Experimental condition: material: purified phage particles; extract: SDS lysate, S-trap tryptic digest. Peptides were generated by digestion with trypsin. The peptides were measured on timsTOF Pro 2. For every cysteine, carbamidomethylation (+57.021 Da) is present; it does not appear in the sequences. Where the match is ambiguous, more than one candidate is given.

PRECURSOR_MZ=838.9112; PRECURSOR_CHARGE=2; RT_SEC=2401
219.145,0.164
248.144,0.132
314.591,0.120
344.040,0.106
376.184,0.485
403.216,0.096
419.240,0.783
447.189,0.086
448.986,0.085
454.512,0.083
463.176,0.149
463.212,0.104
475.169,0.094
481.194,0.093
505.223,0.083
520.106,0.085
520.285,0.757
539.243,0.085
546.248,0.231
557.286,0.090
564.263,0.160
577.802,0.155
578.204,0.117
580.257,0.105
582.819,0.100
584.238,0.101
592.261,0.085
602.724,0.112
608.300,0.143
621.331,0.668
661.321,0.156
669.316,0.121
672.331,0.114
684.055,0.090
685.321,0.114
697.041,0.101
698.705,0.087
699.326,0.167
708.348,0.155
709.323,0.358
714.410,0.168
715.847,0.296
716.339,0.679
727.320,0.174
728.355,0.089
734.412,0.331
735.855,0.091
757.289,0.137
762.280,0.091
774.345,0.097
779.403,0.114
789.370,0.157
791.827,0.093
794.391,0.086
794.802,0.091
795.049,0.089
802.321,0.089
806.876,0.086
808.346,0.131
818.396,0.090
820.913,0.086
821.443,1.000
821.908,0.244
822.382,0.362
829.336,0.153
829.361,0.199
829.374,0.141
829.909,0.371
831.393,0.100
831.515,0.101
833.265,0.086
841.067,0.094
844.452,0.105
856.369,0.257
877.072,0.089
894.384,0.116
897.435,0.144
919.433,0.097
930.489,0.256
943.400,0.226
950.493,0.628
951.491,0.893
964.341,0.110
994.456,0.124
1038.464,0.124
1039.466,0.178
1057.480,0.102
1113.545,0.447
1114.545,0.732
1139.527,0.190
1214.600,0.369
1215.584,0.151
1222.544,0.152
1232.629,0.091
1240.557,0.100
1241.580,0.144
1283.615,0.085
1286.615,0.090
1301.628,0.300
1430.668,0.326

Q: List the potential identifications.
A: FVESTYESLTTPFR
Probability: 99%
Lower-ranked matches: none

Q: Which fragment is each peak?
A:
219.145 → a2
376.184 → b3
403.216 → internal SLTT
419.240 → y3
463.212 → b4
520.285 → y4
546.248 → b5-H2O
557.286 → y9++
564.263 → b5
621.331 → y5
699.326 → a6
709.323 → b6-H2O
715.847 → y12++
727.320 → b6
734.412 → y6
821.443 → y7
829.909 → prec-H2O++
856.369 → b7
943.400 → b8
950.493 → y8
1038.464 → b9-H2O
1113.545 → y9
1139.527 → b10-H2O
1214.600 → y10
1240.557 → b11-H2O
1283.615 → y11-H2O
1301.628 → y11
1430.668 → y12